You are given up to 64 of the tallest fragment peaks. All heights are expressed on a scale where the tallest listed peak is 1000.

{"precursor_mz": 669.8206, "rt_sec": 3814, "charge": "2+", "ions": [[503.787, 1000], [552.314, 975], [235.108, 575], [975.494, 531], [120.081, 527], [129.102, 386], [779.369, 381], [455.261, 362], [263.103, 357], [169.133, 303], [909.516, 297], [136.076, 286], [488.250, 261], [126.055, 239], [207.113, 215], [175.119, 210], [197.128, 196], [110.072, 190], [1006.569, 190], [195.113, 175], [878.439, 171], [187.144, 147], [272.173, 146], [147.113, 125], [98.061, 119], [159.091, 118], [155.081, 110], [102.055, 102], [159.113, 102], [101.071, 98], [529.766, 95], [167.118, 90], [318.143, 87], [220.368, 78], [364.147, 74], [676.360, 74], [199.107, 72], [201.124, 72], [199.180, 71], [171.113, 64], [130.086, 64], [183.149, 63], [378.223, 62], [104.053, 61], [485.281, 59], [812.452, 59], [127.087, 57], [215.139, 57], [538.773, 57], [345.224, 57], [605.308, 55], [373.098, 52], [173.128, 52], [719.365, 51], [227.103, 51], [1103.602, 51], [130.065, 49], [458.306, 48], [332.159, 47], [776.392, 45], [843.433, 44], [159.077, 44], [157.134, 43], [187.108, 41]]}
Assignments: {"y1": 175.119, "y3": 345.224, "y6": 676.360, "y7": 779.369, "y8": 878.439, "y9": 975.494, "y9++": 488.250, "y10++": 538.773, "b2": 263.103, "b3": 364.147, "y10-H2O++": 529.766, "a2": 235.108, "immonium E": 102.055, "immonium F": 120.081}
What it could be:
#1 DFTPVCTTELGR (confidence 0.99)
Modifications: none; Elemental formula: C57H91N15O20S; Calculated mass: 1337.6286 Da; Precursor mass error: -1.4 ppm; Protein: Peroxiredoxin-6 (PRDX6, P30041); Protein positions: 42-53; Species: Homo sapiens
Further peaks fit a co-eluting peptide: SFPPPGPAEGLLR, charge 2, m/z 669.36; its peaks: b3 332.159, y4 458.306, y9 909.516, y10 1006.569

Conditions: Sample source (organism): Homo sapiens. The sample: strain: HEK293; material: cell lysate; extract: GFP-Trap affinity pull-down. enzyme=trypsin. Fragmentation: HCD; instrument: Q Exactive HF-X.